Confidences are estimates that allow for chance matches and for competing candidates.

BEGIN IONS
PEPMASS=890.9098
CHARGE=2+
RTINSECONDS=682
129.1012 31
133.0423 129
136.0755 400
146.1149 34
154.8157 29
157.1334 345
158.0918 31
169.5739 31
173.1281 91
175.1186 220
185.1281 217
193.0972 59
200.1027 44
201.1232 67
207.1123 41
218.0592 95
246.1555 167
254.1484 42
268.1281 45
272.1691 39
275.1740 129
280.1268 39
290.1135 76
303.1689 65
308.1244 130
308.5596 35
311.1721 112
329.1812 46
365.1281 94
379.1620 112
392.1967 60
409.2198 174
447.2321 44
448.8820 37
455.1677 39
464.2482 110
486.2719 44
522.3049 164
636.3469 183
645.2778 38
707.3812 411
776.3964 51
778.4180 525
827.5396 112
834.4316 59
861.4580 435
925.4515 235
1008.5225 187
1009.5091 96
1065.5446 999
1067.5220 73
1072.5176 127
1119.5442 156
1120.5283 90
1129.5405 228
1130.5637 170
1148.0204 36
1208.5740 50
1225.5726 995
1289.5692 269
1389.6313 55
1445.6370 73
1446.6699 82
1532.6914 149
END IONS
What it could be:
1) ALSGYC[Carbamidomethyl]GFM[Oxidation]AANLYAR (99%)
Mods: carbamidomethylation on C6 and oxidation on M9
Elemental formula: C78H117N21O23S2
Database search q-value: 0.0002
Observed mass: 1779.805 Da
Stretches of unproven order: A1-L2, S3-G4
Fragment annotation: 133.0423: immonium C(cam), 136.0755: immonium Y, 157.1334: a2, 158.0918: y1-17, 173.1281: internal-LS-28, 175.1186: y1, 185.1281: b2, 201.1232: internal-LS, 218.0592: internal-C[Carbamidomethyl]G, 246.1555: y2, 254.1484: b3-18, 290.1135: internal-M[Oxidation]AA, 308.1244: internal-SGY, 311.1721: b4-18, 329.1812: b4, 365.1281: internal-C[Carbamidomethyl]GF, 392.1967: y3-17, 409.2198: y3, 522.3049: y4, 636.3469: y5, 707.3812: y6, 778.4180: y7, 861.4580: y8-64, 925.4515: y8, 1008.5225: y9-64, 1065.5446: y10-64, 1072.5176: y9, 1129.5405: y10, 1225.5726: y11-64, 1289.5692: y11, 1532.6914: y14-64

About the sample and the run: The proteins underwent trypsin digestion. Data acquired on Orbitrap Fusion Lumos.